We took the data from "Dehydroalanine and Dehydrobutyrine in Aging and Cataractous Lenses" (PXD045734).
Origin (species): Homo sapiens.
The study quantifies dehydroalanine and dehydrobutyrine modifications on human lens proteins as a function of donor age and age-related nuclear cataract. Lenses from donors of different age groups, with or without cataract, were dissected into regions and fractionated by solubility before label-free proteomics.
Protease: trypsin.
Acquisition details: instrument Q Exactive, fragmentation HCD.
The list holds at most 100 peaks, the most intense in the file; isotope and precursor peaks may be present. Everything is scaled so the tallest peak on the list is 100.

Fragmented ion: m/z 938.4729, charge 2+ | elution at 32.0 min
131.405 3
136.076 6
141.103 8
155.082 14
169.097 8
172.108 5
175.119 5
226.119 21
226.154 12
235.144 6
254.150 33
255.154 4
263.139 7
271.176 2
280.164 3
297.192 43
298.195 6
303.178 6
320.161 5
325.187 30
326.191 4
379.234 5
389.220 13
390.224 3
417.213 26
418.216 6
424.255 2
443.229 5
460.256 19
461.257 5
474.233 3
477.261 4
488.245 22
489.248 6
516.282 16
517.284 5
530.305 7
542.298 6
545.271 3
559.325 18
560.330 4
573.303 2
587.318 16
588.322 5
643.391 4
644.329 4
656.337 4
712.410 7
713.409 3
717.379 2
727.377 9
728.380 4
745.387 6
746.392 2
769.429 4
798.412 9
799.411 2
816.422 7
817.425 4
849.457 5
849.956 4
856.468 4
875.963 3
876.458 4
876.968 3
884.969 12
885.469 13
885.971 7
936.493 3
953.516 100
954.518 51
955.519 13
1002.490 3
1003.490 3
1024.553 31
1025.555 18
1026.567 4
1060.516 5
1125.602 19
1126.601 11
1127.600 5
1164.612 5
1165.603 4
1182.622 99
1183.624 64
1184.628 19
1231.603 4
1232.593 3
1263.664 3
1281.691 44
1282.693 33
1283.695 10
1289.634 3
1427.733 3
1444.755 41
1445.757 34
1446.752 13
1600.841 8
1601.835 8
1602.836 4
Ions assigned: 136.08 is immonium Y | 141.10 is a2 | 169.10 is b2 | 175.12 is y1 | 226.12 is b3 | 254.15 is PGV internal | 255.15 is PGV internal+i | 297.19 is a4 | 298.20 is a4+i | 303.18 is y3 | 320.16 is GVY internal | 325.19 is b4 | 326.19 is b4+i | 417.21 is PGVY internal | 418.22 is PGVY internal+i | 460.26 is a5 | 461.26 is a5+i | 488.25 is b5 | 489.25 is b5+i | 516.28 is PGVYV internal | 517.28 is PGVYV internal+i | 530.31 is y6 | 559.33 is a6 | 560.33 is a6+i | 573.30 is PGVYVG internal | 587.32 is b6 | 588.32 is b6+i | 643.39 is y7 | 727.38 is b8-H2O | 728.38 is b8-H2O+i | 745.39 is b8 | 746.39 is b8+i | 798.41 is b9-H2O | 799.41 is b9-H2O+i | 816.42 is b9 | 817.43 is b9+i | 1060.52 is y11 | 1289.63 is y14
Candidate: APGVYVGTAP(+15.99)SGC(+57.02)IGGLGAR 0.70; else other 0.30